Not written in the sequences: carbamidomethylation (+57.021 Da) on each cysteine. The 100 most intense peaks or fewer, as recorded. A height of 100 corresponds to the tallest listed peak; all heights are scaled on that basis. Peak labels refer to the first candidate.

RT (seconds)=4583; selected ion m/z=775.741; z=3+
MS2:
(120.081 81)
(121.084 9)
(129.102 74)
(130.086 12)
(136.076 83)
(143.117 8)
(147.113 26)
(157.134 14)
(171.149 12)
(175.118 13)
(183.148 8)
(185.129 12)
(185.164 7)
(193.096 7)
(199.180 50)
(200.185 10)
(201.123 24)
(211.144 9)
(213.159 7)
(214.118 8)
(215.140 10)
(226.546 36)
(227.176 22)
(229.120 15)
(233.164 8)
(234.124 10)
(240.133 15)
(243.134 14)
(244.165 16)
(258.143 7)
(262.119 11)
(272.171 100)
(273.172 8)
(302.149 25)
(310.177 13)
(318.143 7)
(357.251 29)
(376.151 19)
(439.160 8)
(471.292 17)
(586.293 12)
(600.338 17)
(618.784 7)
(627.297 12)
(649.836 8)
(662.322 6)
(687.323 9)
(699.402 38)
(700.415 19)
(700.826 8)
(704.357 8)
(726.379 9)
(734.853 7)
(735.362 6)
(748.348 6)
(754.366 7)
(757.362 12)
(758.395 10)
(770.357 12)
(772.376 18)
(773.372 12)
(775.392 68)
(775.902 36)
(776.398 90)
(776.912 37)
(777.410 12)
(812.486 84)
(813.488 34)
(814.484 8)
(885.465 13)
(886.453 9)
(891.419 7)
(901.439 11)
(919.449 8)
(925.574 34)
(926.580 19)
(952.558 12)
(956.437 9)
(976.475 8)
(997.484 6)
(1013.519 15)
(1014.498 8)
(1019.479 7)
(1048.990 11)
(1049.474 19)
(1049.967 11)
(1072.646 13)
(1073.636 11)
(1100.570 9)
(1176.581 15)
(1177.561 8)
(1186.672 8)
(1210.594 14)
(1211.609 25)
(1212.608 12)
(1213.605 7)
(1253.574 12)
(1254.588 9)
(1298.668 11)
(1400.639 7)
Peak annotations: 147.113 = y1 +K | 357.251 = y3 +PI | 471.292 = y4 +N | 600.338 = y5 +E | 699.402 = y6 +V | 812.486 = y7 +I | 925.574 = y8 +I | 1072.646 = y9 +F | 1186.672 = y10 +N | 258.143 = b2 +EK | 772.376 = b7 | 919.449 = b8 +F | 976.475 = b9 +G | 1253.574 = b11 +YN | 627.297 = b11 2+ | 1400.639 = b12 +F | 700.826 = b12 2+ | 757.362 = b13 2+ +I | 129.102 = y1-H2O | 130.086 = y1-NH3 | 240.133 = b2-H2O | 754.366 = b7-H2O | 901.439 = b8-H2O | 618.784 = b11-NH3 2+ | 120.081 = immonium F | 136.076 = immonium Y | 121.084 = immonium F isotope | 813.488 = y7 isotope | 926.580 = y8 isotope | 1254.588 = b11 isotope
Proposed peptides:
#1 EKKEEGAFGYNFIIVENPIK (0.99)
Mods: none; Monoisotopic mass: 2324.2052 Da; Share of listed intensity explained: 39%; Backbone bonds with an ion: 13 of 19; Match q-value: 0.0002; Protein's organism: Fervidobacterium pennivorans; Precursor neutral mass: 2324.201 Da

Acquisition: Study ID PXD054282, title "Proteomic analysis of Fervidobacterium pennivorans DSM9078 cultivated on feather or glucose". Material from Fervidobacterium pennivorans DSM 9078 was analysed. Proteins were digested with trypsin. The mass spectrometer was Orbitrap Exploris 480.